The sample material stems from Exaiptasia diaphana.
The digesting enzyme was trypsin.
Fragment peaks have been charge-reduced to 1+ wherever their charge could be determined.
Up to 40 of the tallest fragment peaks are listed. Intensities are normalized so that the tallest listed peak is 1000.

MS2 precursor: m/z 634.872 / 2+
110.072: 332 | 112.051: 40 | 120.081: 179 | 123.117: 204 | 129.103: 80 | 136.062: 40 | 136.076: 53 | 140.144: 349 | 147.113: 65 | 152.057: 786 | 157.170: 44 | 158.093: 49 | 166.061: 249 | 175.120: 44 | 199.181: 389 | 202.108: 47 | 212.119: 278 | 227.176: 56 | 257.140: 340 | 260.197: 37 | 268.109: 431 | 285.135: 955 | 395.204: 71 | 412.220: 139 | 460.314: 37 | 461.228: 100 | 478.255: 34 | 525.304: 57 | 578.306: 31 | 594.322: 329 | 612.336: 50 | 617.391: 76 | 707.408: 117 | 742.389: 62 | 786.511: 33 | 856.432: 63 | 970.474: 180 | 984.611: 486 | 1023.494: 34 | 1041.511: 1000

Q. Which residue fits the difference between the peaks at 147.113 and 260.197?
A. Observed difference: 113.084. Matching residue: leucine or isoleucine (L/I). Residue mass: 113.084.

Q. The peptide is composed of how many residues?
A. Peptide length = 11 residues.

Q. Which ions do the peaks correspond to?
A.
147.113 y(1) +K
260.197 y(2) +L
460.314 y(4) +SI
786.511 y(7) +VNL
984.611 y(9) +PT
285.135 b(2) +FH
129.103 y(1)-18
257.140 a(2)
412.220 internal PTVN
525.304 internal PTVNL
612.336 internal PTVNLS
110.072 Imm-H
120.081 Imm-F

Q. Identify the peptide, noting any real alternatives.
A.
  FHPTVNLSILK, 0.99

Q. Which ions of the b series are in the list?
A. b2.

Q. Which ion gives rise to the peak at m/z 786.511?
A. What appears at m/z 786.511 is y(7), namely the last 7 residues (VNLSILK), charge 1+.

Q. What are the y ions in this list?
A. y1, y2, y4, y7 and y9.